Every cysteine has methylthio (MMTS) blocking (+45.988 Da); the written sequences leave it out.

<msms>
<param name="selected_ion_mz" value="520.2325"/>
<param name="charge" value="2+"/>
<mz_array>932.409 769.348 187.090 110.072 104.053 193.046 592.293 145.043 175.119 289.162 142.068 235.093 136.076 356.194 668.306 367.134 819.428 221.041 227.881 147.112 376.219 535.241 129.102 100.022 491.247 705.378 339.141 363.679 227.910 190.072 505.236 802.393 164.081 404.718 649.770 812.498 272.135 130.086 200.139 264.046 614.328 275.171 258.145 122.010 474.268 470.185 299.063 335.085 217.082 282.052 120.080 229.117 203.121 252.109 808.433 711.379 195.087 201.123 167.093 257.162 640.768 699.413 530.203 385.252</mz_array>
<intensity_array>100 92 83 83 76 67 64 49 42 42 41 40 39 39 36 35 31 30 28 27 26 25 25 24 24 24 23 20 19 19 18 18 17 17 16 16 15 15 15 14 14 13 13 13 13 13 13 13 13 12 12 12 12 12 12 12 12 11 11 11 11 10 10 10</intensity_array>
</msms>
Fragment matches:
- y1+, 147.112
- y2+, 275.171
- y3+, 376.219
- y4+, 491.247
- y5+, 592.293
- y6+, 705.378
- y7+, 819.428
- b2+, 221.041
- b3+, 335.085
- y1-H2O+, 129.102
- y1-NH3+, 130.086
- y2-H2O+, 257.162
- y2-NH3+, 258.145
- y7-NH3+, 802.393
- a2+, 193.046
Best hit: ACNLTDTQK
ID confidence: 0.99
PTMs: only the fixed ones; Theoretical neutral mass: 1038.4474 Da; Precursor mass error: +2.9 ppm; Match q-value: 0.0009; Measured neutral mass: 1038.450 Da

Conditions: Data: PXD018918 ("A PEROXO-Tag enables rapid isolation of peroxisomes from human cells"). Sample from Homo sapiens. Conditions of this sample: strain: HEK293T; material: whole-cell lysate; extract: none (whole-cell digest); pool: Control-PEROXO and HA-PEROXO cells combined, high pH fractionated. Digestion enzyme: trypsin. Measurements were performed with Q Exactive HF-X as the instrument.